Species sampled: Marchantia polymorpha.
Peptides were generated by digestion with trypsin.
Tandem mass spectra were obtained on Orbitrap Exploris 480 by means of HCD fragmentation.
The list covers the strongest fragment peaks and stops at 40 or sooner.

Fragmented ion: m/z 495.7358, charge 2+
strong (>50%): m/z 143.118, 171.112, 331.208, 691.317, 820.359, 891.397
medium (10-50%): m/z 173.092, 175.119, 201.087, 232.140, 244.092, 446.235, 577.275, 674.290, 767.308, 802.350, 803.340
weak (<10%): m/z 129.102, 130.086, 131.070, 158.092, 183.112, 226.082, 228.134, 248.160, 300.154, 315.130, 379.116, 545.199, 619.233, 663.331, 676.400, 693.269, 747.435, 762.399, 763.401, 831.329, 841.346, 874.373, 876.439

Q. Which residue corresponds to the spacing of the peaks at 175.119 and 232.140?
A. The gap amounts to 57.021; the matching residue is glycine (G) at residue mass 57.021.

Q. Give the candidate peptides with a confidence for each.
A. VAENMDVGR
P(correct): 99%

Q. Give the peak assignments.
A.
175.12,y1+
232.14,y2+
331.21,y3+
446.24,y4+
577.28,y5+
691.32,y6+
820.36,y7+
891.40,y8+
171.11,b2+
300.15,b3+
158.09,y1-NH3+
674.29,y6-NH3+
802.35,y7-H2O+
803.34,y7-NH3+
874.37,y8-NH3+
143.12,a2+
173.09,int AE-CO
201.09,int AE
226.08,int EN-H2O
244.09,int EN
315.13,int AEN

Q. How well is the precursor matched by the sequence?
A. Calculation gives m/z 495.7373, hence an error of -3.0 ppm.

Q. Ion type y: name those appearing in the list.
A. y1, y2, y3, y4, y5, y6, y7 and y8.

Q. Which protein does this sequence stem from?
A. Uncharacterized protein (Mp_1g07380, A0AAF6AMJ4), residues 651 to 659 (other genes whose proteins hold it: 2).